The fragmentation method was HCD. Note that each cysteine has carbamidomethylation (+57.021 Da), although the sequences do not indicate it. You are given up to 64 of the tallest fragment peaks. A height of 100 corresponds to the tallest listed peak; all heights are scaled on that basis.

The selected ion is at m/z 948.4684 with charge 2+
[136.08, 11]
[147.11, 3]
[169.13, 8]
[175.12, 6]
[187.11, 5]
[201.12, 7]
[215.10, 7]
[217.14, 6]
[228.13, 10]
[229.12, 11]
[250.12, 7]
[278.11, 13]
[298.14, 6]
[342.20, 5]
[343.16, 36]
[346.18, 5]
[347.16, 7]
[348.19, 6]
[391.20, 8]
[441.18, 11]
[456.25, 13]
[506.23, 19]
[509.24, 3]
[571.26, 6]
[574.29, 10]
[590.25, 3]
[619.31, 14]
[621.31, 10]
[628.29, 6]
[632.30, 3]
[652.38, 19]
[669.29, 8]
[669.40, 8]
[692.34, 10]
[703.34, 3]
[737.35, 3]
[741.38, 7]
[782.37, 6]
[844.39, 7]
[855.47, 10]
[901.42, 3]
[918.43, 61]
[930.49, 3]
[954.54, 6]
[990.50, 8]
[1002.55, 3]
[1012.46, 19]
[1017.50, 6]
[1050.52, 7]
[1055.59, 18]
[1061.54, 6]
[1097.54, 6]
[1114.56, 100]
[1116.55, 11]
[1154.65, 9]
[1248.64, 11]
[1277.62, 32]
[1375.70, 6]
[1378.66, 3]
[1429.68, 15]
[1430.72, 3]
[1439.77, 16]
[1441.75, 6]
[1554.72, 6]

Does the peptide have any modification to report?
None to report.

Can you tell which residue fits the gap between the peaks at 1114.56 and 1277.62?
With a residue mass of 163.06, tyrosine (Y) matches the gap of 163.06.

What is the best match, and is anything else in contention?
IDINYYPVPEACLSNK
Match confidence: firm
Alternatives: none in contention

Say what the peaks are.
{"136.08": "imm(Y)", "147.11": "y1", "201.12": "a2", "228.13": "internal-IN", "229.12": "b2", "250.12": "internal-NY-CO", "278.11": "internal-NY", "298.14": "internal-PEA", "342.20": "b3", "343.16": "internal-DIN", "348.19": "y3", "391.20": "internal-INY", "441.18": "internal-NYY", "456.25": "b4", "506.23": "internal-DINY", "571.26": "internal-PEACL", "619.31": "b5", "621.31": "y5", "692.34": "y6", "782.37": "b6", "901.42": "y8-NH3", "918.43": "y8", "1017.50": "y9", "1097.54": "y10-NH3", "1114.56": "y10", "1277.62": "y11", "1554.72": "y13"}